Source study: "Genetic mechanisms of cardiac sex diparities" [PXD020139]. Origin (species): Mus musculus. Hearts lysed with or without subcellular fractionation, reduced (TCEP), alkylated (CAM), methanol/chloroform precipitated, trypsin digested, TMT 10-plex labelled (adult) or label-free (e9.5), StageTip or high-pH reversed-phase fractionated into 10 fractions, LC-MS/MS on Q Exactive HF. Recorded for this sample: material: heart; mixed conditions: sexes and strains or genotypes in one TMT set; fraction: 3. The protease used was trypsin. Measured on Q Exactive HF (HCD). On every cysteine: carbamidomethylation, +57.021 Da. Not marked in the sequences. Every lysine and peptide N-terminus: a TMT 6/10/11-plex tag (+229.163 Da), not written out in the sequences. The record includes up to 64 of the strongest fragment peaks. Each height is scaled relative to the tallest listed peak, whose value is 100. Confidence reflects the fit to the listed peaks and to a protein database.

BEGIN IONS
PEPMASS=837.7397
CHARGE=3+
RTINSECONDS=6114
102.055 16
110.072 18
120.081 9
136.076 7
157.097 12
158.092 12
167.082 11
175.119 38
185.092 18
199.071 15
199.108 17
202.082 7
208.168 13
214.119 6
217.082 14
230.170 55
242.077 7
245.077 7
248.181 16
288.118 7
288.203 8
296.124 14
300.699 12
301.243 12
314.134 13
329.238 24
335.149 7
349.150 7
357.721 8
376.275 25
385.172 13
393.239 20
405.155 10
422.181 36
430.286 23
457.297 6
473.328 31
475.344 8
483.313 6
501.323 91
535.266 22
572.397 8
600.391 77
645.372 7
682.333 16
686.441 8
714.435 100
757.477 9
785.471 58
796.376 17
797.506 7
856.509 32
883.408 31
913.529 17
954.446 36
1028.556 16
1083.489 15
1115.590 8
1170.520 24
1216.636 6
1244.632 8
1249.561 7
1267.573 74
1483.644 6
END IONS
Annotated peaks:
175.119 y1
335.149 y2
422.181 y3
535.266 y4
682.333 y5
796.376 y6
883.408 y7
954.446 y8
1083.489 y9
1170.520 y10
1267.573 y11
1483.644 y13
329.238 b1
430.286 b2
501.323 b3
600.391 b4
714.435 b5
785.471 b6
856.509 b7
913.529 b8
1028.556 b9
1115.590 b10
1244.632 b11
158.092 y1-17
405.155 y3-17
1249.561 y11-18
483.313 b3-18
301.243 a1
473.328 a3
572.397 a4
686.441 a5
757.477 a6
1216.636 a11
157.097 PS-28 internal
167.082 PS-18 internal
185.092 PS internal
199.071 SE-18 internal
202.082 SN internal
214.119 VN internal
217.082 SE internal
288.118 SEA internal
296.124 SEP-18 internal
314.134 SEP internal
349.150 SNF internal
385.172 PSEA internal
102.055 imm(E)
120.081 imm(F)
230.170 cleaved tag
What it could be:
1. VTAVNAAGN(deam)SEPSEASNFISCR | almost certain
Modified residues: deamidation on N9 | Formula: C101[13C]4H168N29[15N]O39S | Intensity explained: 86% | Backbone bonds with an ion: 21 of 21 | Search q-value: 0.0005 | Protein: Titin (Ttn, A2ASS6) | Organism: Mus musculus | Order not fixed by the main ion series: none